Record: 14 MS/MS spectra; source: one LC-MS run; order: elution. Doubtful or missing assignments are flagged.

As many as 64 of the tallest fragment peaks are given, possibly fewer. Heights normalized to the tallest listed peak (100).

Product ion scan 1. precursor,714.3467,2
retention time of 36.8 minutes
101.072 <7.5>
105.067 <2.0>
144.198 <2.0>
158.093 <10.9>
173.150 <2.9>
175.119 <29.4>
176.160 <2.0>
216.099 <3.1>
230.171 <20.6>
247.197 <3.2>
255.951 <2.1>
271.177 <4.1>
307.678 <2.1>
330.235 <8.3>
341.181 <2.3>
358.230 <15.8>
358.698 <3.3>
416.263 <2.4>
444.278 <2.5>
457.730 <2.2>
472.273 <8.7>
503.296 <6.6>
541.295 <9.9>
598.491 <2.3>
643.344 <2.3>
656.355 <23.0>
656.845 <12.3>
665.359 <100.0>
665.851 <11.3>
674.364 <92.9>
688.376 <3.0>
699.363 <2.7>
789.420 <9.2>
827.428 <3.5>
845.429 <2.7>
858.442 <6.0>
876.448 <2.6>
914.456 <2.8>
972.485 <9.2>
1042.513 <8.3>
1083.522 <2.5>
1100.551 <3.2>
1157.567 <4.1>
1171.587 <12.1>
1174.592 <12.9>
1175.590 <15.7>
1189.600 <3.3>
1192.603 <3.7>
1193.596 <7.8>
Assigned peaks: y1 +R = 175.12 | y3 +QI = 416.26 | y4 +S = 503.30 | y6 +GQ = 688.38 | y7 +T = 789.42 | b1 +[TMT6plex]-Q = 358.23 | b2 +N = 472.27 | y1-NH3 = 158.09 | y2-NH3 = 271.18 | y8-H3PO4 = 858.44 | y9-H3PO4 = 972.49 | b3-H3PO4 = 541.30 | b5-H3PO4 = 699.36 | b6-H3PO4 = 827.43 | b7-H3PO4 = 914.46 | b8-H3PO4 = 1042.51 | a1 = 330.24 | a2 = 444.28 | parent-H3PO4++ = 665.36 | int. QS = 216.10 | immonium Q = 101.07 | tag ion = 230.17
Best match: [TMT6plex]-QNS[Phospho]TGQSQIR
Confidence: 98%
Theoretical neutral mass: 1426.6769 Da
Error: +1.4 ppm
Explained intensity: 53%
From protein: RAS protein activator like 2 (Rasal2, E9PW37)
Residues: 1009-1018

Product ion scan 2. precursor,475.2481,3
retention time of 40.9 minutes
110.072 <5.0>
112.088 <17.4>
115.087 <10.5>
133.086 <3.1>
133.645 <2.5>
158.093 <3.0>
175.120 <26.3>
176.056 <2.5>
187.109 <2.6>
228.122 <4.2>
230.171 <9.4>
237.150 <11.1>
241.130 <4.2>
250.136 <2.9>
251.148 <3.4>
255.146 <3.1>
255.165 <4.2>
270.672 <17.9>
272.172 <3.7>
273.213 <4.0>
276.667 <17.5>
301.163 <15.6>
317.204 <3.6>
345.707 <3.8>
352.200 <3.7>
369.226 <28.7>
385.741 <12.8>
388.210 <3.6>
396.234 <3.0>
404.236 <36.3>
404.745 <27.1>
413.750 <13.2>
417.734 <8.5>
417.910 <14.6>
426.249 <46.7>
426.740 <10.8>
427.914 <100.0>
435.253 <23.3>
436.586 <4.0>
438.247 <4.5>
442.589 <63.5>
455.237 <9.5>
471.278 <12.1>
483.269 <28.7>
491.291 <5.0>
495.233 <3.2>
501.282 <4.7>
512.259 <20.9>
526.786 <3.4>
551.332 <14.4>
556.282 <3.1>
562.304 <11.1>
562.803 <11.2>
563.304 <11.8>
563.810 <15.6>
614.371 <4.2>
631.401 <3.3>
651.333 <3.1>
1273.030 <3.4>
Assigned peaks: y1 +R = 175.12 | b1 +[TMT6plex]-S = 317.20 | b2 +S = 404.24 | b4 +PL = 614.37 | b5++ +R = 385.74 | b8++ +GPG = 491.29 | y1-NH3 = 158.09 | y5-H3PO4++ = 250.14 | y6-H3PO4 = 556.28 | parent-H3PO4+++ = 442.59 | immonium R-NH3 = 112.09 | tag ion = 230.17
Best match: [TMT6plex]-SSPLRGPGTS[Phospho]R
Confidence: 70%
Alternatives: [TMT6plex]-SSPLRGPGT[Phospho]SR (confidence 25%)
From protein: Myelin-associated oligodendrocyte basic protein (Mobp, Q9D2P8)
Residues: 149-159

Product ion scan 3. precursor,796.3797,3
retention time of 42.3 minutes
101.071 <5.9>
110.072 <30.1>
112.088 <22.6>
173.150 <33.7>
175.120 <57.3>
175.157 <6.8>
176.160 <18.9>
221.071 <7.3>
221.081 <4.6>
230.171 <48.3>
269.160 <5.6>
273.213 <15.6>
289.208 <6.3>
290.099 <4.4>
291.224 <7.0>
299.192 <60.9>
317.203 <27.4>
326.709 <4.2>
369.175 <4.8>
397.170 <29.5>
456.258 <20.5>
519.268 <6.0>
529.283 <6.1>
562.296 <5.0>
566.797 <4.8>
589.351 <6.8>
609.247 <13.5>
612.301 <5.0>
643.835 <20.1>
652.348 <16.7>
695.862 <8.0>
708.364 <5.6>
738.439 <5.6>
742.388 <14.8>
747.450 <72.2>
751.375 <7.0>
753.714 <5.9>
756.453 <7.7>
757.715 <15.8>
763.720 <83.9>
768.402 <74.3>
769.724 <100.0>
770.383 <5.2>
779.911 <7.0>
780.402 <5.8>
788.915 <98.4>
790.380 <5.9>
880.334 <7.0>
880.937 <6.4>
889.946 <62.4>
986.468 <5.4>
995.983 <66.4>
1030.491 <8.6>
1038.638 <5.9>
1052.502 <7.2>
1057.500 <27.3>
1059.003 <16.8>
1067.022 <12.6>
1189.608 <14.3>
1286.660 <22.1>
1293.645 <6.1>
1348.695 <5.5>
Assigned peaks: y1 +R = 175.12 | y7 = 768.40 | y12++ = 652.35 | y13++ +S = 695.86 | y15++ +SV = 788.92 | y17++ +SD = 889.95 | y19++ +PD = 995.98 | b1 +[TMT6plex]-S[Phospho] = 397.17 | b3 +PD = 609.25 | y7-NH3 = 751.38 | y10-NH3++ = 566.80 | y11-NH3 = 1189.61 | y12-NH3 = 1286.66 | y12-NH3++ = 643.84 | y15-H2O++ = 779.91 | y15-NH3++ = 780.40 | y17-H2O++ = 880.94 | b6-H2O = 880.33 | b8-H3PO4 = 986.47 | a1 = 369.18 | parent-H3PO4+++ = 763.72 | parent-H2O+++ = 790.38 | int. SDS = 290.10 | immonium Q = 101.07 | immonium R-NH3 = 112.09 | tag ion = 230.17
Best match: [TMT6plex]-S[Phospho]PDSDSVSPGPQRPPPSSQR
Confidence: 90%
Theoretical neutral mass: 2386.1117 Da
Error: +2.3 ppm
Explained intensity: 54%
From protein: Zinc finger RNA binding protein 2 (Zfr2, E9Q5M4)
Residues: 130-149

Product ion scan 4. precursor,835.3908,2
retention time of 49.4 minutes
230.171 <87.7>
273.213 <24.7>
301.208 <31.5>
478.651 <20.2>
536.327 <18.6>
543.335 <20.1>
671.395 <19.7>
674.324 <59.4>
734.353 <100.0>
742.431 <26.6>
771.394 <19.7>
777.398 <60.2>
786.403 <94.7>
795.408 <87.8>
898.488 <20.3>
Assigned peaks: y7 = 674.32 | b1 +[TMT6plex]-A = 301.21 | b3 +LE = 543.34 | b4 +Q = 671.40 | b5 +A = 742.43 | b7-H3PO4 = 898.49 | a1 = 273.21 | parent-H3PO4++ = 786.40 | tag ion = 230.17
Best match: [TMT6plex]-ALEQASS[Phospho]PSGNGSR
Confidence: 75%
Alternatives: [TMT6plex]-ALEQAS[Phospho]SPSGNGSR (confidence 15%)
From protein: Three-prime repair exonuclease 1 (Trex1, Q91XB0)
Residues: 161-174

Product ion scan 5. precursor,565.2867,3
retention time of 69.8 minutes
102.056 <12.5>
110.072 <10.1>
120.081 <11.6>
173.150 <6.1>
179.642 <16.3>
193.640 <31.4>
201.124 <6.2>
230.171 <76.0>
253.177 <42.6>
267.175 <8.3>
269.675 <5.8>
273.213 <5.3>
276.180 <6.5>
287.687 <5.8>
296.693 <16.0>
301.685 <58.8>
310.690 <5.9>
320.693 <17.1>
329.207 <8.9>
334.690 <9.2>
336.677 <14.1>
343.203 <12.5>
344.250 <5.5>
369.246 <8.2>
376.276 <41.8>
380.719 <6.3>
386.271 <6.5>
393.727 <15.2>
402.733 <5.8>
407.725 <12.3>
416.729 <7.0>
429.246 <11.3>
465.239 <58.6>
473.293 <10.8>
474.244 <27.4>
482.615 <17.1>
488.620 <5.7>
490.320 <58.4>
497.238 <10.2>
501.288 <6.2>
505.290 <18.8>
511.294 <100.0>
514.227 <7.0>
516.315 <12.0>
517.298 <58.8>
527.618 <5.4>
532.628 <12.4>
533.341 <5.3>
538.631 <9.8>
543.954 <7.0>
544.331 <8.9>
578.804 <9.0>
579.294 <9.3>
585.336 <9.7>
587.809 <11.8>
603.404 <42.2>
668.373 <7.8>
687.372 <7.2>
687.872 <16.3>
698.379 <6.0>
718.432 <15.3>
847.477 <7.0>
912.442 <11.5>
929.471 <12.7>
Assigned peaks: y1 +K[TMT6plex] = 376.28 | y2 +N = 490.32 | y3 +L = 603.40 | y4 +D = 718.43 | y5 +E = 847.48 | b1 +[TMT6plex]-R = 386.27 | b1++ = 193.64 | b2 +F = 533.34 | b2++ = 267.18 | y2-NH3 = 473.29 | b2-NH3 = 516.32 | b3-H3PO4++ = 301.69 | b6-H3PO4++ = 497.24 | parent-H3PO4+++ = 532.63 | parent-CH4SO+++ = 543.95 | immonium E = 102.06 | immonium F = 120.08 | tag ion = 230.17
Best match: [TMT6plex]-RFS[Phospho]M[Oxidation]EDLNK[TMT6plex]
Confidence: 99%
Theoretical neutral mass: 1692.8312 Da
Error: +4.2 ppm
Explained intensity: 38%
From protein: Cyclin-dependent kinase 18 (Cdk18, Q04899)
Residues: 64-72

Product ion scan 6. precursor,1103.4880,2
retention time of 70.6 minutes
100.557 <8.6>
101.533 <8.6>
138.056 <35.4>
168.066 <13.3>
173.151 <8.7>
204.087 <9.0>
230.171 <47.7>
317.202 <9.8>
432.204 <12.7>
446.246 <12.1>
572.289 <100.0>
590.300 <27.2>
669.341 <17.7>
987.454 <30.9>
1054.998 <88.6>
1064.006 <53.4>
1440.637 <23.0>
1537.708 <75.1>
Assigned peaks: y3 +C[Carbamidomethyl]PR = 432.20 | y8 = 987.45 | b1 +[TMT6plex]-S = 317.20 | b2 +E = 446.25 | b4-H3PO4 = 572.29 | b5-H3PO4 = 669.34 | tag ion = 230.17
Best match: [TMT6plex]-SEGS[Phospho]PPPEEPEVTEC[Carbamidomethyl]PR
Confidence: 85%
Theoretical neutral mass: 2204.9500 Da
Error: +5.2 ppm
Explained intensity: 40%
From protein: Signal-induced proliferation-associated 1-like protein 2 (Sipa1l2, Q80TE4)
Residues: 1403-1419

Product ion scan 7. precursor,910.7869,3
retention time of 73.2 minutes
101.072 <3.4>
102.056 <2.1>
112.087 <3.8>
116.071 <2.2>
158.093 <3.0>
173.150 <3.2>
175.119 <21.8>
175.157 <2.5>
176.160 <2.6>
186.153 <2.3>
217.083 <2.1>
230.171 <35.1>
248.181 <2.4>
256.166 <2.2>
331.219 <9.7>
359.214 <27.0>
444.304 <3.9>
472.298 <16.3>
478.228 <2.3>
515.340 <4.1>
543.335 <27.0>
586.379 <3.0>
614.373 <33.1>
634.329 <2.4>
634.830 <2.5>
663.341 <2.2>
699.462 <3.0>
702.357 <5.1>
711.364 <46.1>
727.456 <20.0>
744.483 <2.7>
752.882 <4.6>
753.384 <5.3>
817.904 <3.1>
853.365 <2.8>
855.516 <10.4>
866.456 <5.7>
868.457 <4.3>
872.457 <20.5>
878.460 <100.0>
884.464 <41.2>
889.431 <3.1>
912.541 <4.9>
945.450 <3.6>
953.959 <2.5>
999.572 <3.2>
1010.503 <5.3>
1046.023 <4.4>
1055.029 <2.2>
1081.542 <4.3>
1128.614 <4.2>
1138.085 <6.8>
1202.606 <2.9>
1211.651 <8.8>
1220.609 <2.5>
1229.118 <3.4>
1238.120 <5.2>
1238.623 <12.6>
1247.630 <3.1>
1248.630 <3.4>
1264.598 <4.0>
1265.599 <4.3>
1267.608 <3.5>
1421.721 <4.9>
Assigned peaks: y1 +R = 175.12 | y4 +SSE = 478.23 | y9 = 853.37 | y11++ +K[TMT6plex]G = 634.33 | y13 +PG = 1421.72 | y13++ = 711.36 | b1 +[TMT6plex]-E = 359.21 | b2 +L = 472.30 | b3 +A = 543.34 | b4 +A = 614.37 | b5 +L = 727.46 | b6 +Q = 855.52 | b7 +G = 912.54 | b8 +S = 999.57 | b9 +E = 1128.61 | y1-NH3 = 158.09 | y13-H2O++ = 702.36 | y14-H3PO4++ = 752.88 | y17-H3PO4++ = 889.43 | b10-H3PO4 = 1211.65 | a1 = 331.22 | a2 = 444.30 | a3 = 515.34 | a4 = 586.38 | a5 = 699.46 | int. SE = 217.08 | int. LAA = 256.17 | immonium Q = 101.07 | immonium E = 102.06 | immonium R-NH3 = 112.09 | tag ion = 230.17 | y11++ M+1 = 634.83 | y14-H3PO4++ M+1 = 753.38
Best match: [TMT6plex]-ELAALQGSET[Phospho]PGK[TMT6plex]GGGSSSSSER
Confidence: 99%
Theoretical neutral mass: 2729.3275 Da
Error: +4.2 ppm
Explained intensity: 55%
From protein: Muscarinic acetylcholine receptor M1 (Chrm1, P12657)
Residues: 221-243

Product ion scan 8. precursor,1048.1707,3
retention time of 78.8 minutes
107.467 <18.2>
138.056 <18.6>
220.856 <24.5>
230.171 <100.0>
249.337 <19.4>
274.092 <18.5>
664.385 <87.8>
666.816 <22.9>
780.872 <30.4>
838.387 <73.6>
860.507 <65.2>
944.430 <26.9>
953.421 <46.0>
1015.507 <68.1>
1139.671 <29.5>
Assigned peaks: y4 = 664.39 | y6 +PV = 860.51 | b9++ = 666.82 | b11++ +ID = 780.87 | b12++ +D = 838.39 | y9-H3PO4 = 1139.67 | b14-H2O++ = 944.43 | parent-H3PO4+++ = 1015.51 | tag ion = 230.17
Best match: [TMT6plex]-TEEDRENTQIDDTEPLS[Phospho]PVSNSK[TMT6plex]
Confidence: 90%
Theoretical neutral mass: 3141.4757 Da
Error: +4.6 ppm
Explained intensity: 78%

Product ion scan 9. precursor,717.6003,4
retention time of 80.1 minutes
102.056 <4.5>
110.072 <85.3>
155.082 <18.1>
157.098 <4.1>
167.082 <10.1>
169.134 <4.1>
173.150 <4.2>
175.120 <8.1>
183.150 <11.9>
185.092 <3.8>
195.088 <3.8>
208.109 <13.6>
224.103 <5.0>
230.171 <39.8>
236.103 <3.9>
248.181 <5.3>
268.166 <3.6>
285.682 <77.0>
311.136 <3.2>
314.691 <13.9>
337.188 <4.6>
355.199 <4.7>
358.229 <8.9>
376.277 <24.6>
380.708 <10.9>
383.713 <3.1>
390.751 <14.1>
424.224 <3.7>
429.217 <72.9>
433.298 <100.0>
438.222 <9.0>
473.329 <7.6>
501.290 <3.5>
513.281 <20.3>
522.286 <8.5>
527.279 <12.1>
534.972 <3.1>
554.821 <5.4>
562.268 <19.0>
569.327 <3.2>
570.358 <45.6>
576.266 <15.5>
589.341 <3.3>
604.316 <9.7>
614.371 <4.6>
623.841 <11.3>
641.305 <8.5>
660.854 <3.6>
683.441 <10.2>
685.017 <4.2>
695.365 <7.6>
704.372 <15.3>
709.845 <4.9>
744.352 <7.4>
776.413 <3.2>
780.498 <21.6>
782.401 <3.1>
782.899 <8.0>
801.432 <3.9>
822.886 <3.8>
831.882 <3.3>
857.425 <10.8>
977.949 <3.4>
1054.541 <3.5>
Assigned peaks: y1 +K[TMT6plex] = 376.28 | y2 +G = 433.30 | y3 +H = 570.36 | y3++ = 285.68 | y4 +L = 683.44 | y5 +P = 780.50 | y5++ = 390.75 | y9++ = 554.82 | b1 +[TMT6plex]-Q = 358.23 | b4++ +GGR = 314.69 | b8++ = 576.27 | b11++ +PGL = 709.85 | b6-H3PO4 = 857.43 | b6-H3PO4++ = 429.22 | b8-H3PO4++ = 527.28 | b10-H3PO4++ = 604.32 | b11-H3PO4++ = 660.85 | b12-H3PO4++ = 704.37 | b12-H2O++ = 744.35 | int. PG = 155.08 | int. PS-CO = 157.10 | int. PS-H2O = 167.08 | int. PS = 185.09 | int. HG = 195.09 | int. PGL = 268.17 | int. PGLS = 355.20 | immonium H = 110.07 | tag ion = 230.17
Best match: [TMT6plex]-QGGRC[Carbamidomethyl]S[Phospho]PVPGLSSS[Phospho]PSGSPLHGK[TMT6plex]
Confidence: 75%
Alternatives: [TMT6plex]-QGGRC[Carbamidomethyl]S[Phospho]PVPGLSS[Phospho]SPSGSPLHGK[TMT6plex] (confidence 10%); [TMT6plex]-QGGRC[Carbamidomethyl]S[Phospho]PVPGLS[Phospho]SSPSGSPLHGK[TMT6plex] (confidence 5%); [TMT6plex]-QGGRC[Carbamidomethyl]S[Phospho]PVPGLSSSPSGS[Phospho]PLHGK[TMT6plex] (confidence 5%)
From protein: BCAS3 microtubule associated cell migration factor (Bcas3, Q8CCN5)
Residues: 475-497

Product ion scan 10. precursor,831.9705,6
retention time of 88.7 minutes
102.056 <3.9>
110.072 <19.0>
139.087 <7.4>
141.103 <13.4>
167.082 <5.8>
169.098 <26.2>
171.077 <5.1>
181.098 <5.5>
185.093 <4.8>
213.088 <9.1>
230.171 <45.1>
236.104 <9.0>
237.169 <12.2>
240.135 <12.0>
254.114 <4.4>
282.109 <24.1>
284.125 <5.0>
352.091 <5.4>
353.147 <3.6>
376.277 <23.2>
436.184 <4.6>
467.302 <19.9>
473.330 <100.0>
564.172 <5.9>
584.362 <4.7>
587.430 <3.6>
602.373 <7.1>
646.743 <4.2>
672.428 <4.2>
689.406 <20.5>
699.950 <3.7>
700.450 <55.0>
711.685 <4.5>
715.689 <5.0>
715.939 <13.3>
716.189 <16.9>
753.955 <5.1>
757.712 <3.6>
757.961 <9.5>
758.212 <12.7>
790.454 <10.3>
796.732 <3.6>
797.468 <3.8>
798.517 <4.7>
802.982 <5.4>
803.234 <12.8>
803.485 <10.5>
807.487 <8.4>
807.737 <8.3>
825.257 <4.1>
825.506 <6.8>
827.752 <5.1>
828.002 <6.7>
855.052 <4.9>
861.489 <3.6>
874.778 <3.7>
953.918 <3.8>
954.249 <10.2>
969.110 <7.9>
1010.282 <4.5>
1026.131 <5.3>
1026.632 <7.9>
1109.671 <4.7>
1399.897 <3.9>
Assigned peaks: y1 +K[TMT6plex] = 376.28 | y2 +P = 473.33 | y2++ = 237.17 | y3 +E = 602.37 | y4 +S = 689.41 | y5 +T = 790.45 | y6 +A = 861.49 | b1 +[TMT6plex]-K[TMT6plex] = 587.43 | b7 = 1399.90 | b7++ = 700.45 | b7+++ = 467.30 | b9++ +PV = 798.52 | b10++ +L = 855.05 | y3-H2O = 584.36 | int. PA-CO = 141.10 | int. PS-H2O = 167.08 | int. PA = 169.10 | int. PS = 185.09 | int. DP = 213.09 | int. PAA = 240.14 | int. ADP = 284.13 | int. PSS[Phospho] = 352.09 | int. PSS[Phospho]PD = 564.17 | int. SNLK[TMT6plex] = 672.43 | immonium E = 102.06 | immonium H = 110.07 | tag ion = 230.17
Best match: [TMT6plex]-K[TMT6plex]TPAK[TMT6plex]ADPVLLNNHSNLK[TMT6plex]PAPTVPAAPSS[Phospho]PDATSEPK[TMT6plex]
Confidence: 55%
Alternatives: [TMT6plex]-K[TMT6plex]TPAK[TMT6plex]ADPVLLNNHSNLK[TMT6plex]PAPTVPAAPS[Phospho]SPDATSEPK[TMT6plex] (confidence 20%); [TMT6plex]-K[TMT6plex]TPAK[TMT6plex]ADPVLLNNHS[Phospho]NLK[TMT6plex]PAPTVPAAPSSPDATSEPK[TMT6plex] (confidence 5%); [TMT6plex]-K[TMT6plex]TPAK[TMT6plex]ADPVLLNNHSNLK[TMT6plex]PAPT[Phospho]VPAAPSSPDATSEPK[TMT6plex] (confidence 5%)
From protein: Cell cycle exit and neuronal differentiation protein 1 (Cend1, Q9JKC6)
Residues: 62-98

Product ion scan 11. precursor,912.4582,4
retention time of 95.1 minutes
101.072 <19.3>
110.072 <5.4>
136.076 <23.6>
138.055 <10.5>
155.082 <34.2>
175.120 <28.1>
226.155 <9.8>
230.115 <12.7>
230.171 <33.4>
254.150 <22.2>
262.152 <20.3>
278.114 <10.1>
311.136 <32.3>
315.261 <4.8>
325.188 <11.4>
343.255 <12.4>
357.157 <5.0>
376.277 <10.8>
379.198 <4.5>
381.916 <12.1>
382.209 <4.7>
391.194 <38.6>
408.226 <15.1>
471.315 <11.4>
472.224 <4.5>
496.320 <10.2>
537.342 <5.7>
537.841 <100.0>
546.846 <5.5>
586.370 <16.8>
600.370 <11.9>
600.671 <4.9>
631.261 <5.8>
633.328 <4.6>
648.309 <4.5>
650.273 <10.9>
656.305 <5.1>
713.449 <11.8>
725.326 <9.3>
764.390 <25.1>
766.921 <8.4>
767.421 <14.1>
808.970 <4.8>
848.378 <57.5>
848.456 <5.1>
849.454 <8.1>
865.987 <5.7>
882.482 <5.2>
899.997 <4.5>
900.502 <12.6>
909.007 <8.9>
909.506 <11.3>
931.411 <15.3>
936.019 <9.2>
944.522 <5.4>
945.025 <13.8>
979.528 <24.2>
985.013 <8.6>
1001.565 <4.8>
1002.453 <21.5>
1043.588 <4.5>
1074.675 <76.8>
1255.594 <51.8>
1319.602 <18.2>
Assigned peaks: y1 +R = 175.12 | y3 +SE = 391.19 | y6 +SGD = 650.27 | y8 +PT = 848.38 | y13 = 1319.60 | b1 +[TMT6plex]-L = 343.26 | b2 +Q = 471.32 | b4++ +YK[TMT6plex] = 496.32 | y9-CH4SO = 931.41 | y10-CH4SO = 1002.45 | y13-CH4SO = 1255.59 | b5-H3PO4 = 1074.68 | b5-H3PO4++ = 537.84 | b6-H3PO4++ = 586.37 | b9-H2O++ = 766.92 | b10-H2O++ = 848.46 | b12-H3PO4++ = 909.01 | b13-H3PO4++ = 944.52 | a1 = 315.26 | int. PG = 155.08 | int. TQ = 230.12 | int. PGV = 254.15 | int. YN = 278.11 | int. PGVA = 325.19 | int. PPPS = 379.20 | int. QPGV = 382.21 | int. PGVAM[Oxidation] = 472.22 | int. PPPSYN = 656.31 | immonium Q = 101.07 | immonium Y = 136.08 | tag ion = 230.17 | b9-H2O++ M+1 = 767.42 | b12-H3PO4++ M+1 = 909.51
Best match: [TMT6plex]-LQYK[TMT6plex]T[Phospho]PPPSYNSALTQPGVAM[Oxidation]PTSGDSER
Confidence: 85%
Theoretical neutral mass: 3645.7792 Da
Error: +6.7 ppm
Explained intensity: 69%
From protein: UV radiation resistance-associated protein (Uvrag, Q8K245)
Residues: 513-541

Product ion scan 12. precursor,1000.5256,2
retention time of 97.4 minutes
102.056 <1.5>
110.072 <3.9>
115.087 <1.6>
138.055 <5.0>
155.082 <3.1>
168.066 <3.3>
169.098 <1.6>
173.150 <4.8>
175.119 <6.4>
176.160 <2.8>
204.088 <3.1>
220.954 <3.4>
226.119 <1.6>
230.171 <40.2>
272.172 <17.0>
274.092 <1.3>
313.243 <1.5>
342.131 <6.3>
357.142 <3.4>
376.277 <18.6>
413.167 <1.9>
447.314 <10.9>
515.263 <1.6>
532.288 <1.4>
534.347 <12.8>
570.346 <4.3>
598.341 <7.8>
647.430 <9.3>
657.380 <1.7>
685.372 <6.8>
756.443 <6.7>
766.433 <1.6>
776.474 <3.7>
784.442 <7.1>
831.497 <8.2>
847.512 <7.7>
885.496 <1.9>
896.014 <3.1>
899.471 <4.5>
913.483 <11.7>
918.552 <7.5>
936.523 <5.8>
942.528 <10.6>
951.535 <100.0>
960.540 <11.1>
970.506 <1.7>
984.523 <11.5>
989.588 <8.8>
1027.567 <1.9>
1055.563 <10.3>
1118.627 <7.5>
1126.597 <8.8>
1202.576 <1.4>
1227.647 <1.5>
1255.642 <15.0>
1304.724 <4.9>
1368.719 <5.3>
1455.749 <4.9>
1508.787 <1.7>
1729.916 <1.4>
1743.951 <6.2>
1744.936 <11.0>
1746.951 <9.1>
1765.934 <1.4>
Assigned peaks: y1 +K[TMT6plex] = 376.28 | y2 +A = 447.31 | y3 +S = 534.35 | y4 +L = 647.43 | y5 +E = 776.47 | y6 +A = 847.51 | y7 +A = 918.55 | y8 +A = 989.59 | y9 +E = 1118.63 | y11 +SV = 1304.72 | y12++ +K[TMT6plex] = 831.50 | y13++ +E = 896.01 | b3-H3PO4 = 598.34 | b4-H3PO4 = 685.37 | b5-H3PO4 = 784.44 | b6-H3PO4 = 913.48 | b7-H3PO4 = 984.52 | b8-H3PO4 = 1055.56 | b9-H3PO4 = 1126.60 | b10-H3PO4 = 1255.64 | b11-H3PO4 = 1368.72 | b12-H3PO4 = 1455.75 | parent-H3PO4++ = 951.54 | immonium E = 102.06 | tag ion = 230.17
Best match: [Acetyl]-S[Phospho]EK[TMT6plex]SVEAAAELSAK[TMT6plex]
Confidence: 99%
Theoretical neutral mass: 1999.0280 Da
Error: +4.3 ppm
Explained intensity: 68%
From protein: Parathymosin (Ptms, Q9D0J8)
Residues: 2-15

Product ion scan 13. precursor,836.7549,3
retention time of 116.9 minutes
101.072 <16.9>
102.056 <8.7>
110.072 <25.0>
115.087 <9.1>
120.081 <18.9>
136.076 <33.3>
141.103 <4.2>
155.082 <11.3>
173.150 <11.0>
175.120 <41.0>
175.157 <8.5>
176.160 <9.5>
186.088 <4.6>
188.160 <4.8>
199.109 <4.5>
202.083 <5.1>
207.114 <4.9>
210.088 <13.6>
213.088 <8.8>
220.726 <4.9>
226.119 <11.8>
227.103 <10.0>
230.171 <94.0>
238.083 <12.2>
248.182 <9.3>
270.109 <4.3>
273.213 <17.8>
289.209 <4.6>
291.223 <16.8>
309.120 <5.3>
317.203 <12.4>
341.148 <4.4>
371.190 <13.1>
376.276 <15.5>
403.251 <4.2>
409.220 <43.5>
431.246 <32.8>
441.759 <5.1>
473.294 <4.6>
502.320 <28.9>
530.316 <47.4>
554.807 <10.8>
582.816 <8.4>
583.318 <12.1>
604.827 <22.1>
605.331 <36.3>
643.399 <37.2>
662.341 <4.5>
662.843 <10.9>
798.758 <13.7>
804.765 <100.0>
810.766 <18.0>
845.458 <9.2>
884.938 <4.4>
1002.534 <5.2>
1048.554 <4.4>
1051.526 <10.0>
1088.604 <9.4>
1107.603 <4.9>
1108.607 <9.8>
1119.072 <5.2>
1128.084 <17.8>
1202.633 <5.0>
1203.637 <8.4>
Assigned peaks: y1 +R = 175.12 | y3 +SF = 409.22 | y7 = 1107.60 | y8++ +T = 604.83 | y9++ +D = 662.34 | b1 +[TMT6plex]-S = 317.20 | b2 +N = 431.25 | b3 +V = 530.32 | b4 +L = 643.40 | b9-H3PO4 = 1202.63 | a1 = 289.21 | a2 = 403.25 | a3 = 502.32 | immonium E = 102.06 | immonium F = 120.08 | tag ion = 230.17
Best match: [TMT6plex]-SNVLLS[Phospho]FDDTPEK[TMT6plex]DSFR
Confidence: 99%
Theoretical neutral mass: 2507.2351 Da
Error: +3.1 ppm
Explained intensity: 40%
From protein: Tuberin (Tsc2, Q61037)
Residues: 918-934

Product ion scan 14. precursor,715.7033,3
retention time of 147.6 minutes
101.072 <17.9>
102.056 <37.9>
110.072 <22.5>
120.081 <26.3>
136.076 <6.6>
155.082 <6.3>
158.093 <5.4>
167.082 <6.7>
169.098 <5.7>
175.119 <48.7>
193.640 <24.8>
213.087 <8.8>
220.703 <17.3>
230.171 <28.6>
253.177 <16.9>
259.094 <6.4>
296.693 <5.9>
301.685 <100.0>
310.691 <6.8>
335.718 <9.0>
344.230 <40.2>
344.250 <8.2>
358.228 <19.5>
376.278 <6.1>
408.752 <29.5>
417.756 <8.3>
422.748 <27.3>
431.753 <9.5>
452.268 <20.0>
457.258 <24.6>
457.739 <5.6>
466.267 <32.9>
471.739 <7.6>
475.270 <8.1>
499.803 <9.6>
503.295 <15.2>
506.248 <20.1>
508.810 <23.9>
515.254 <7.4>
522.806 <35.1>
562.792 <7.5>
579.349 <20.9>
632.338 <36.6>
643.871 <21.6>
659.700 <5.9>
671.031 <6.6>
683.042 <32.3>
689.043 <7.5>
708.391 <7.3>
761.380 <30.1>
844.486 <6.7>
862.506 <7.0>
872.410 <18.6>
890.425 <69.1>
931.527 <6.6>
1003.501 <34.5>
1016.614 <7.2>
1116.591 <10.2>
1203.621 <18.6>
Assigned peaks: y1 +R = 175.12 | y4 +TQV = 503.30 | y5 +E = 632.34 | y6 +E = 761.38 | y7 +E = 890.43 | y8 +L = 1003.50 | y9 +L = 1116.59 | y10 +S = 1203.62 | b1++ +[TMT6plex]-R = 193.64 | b5++ = 471.74 | b6++ +S = 515.25 | y1-NH3 = 158.09 | b3-H3PO4++ = 301.69 | b4-H3PO4++ = 358.23 | b5-H3PO4 = 844.49 | b5-H3PO4++ = 422.75 | b6-H3PO4 = 931.53 | b6-H3PO4++ = 466.27 | b6-H2O++ = 506.25 | b7-H3PO4++ = 522.81 | b7-H2O++ = 562.79 | b8-H3PO4++ = 579.35 | b9-H3PO4++ = 643.87 | b10-H3PO4++ = 708.39 | parent-H3PO4+++ = 683.04 | int. EE = 259.09 | immonium Q = 101.07 | immonium E = 102.06 | immonium F = 120.08 | tag ion = 230.17
Best match: [TMT6plex]-RFS[Phospho]IESLLEEETQVR
Confidence: 99%
Theoretical neutral mass: 2144.0718 Da
Error: +7.6 ppm
Explained intensity: 68%
From protein: Sorbin and SH3 domain-containing protein 2 (Sorbs2, Q3UTJ2)
Residues: 628-642

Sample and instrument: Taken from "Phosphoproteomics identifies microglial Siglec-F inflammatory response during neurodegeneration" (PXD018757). Sample organism: Mus musculus. Urea lysis, trypsin digestion, TMT 6/10-plex labelling, pTyr IP plus IMAC, pSer/pThr motif IP, high-pH fractionation, Fe-NTA; nanoLC-MS/MS on Q Exactive Plus/HF-X Orbitrap, HCD. The sample: method: TMT labelled, phosphopeptide enrichment, LC-MS/MS. Protease for the digest: trypsin. Note that fragmentation was by HCD.